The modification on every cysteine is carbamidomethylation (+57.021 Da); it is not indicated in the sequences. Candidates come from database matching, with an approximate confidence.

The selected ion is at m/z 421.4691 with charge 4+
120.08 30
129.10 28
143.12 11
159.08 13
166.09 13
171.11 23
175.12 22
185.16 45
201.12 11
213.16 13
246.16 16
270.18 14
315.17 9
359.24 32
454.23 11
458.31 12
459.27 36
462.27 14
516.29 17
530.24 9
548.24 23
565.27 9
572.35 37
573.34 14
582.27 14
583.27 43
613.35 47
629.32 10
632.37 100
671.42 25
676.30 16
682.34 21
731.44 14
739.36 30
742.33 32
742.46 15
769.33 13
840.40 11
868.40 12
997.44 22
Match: GKPM(ox)HSDVELDVLAR
Chance of being right: 0.99
Modifications: oxidation on M4
Elemental formula: C71H119N21O24S
Explained intensity: 16%
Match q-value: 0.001
Order not shown by the fragments: G1-D7, L10-D11
Ions assigned: y1 (175.12), y2 (246.16), y3 (359.24), y4 (458.31), b7 (769.33), a8 (840.40), b8 (868.40), b9 (997.44)

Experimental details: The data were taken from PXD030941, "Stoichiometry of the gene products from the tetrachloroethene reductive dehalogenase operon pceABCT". The digest was prepared with trypsin. MS instrument: Orbitrap Exploris 480.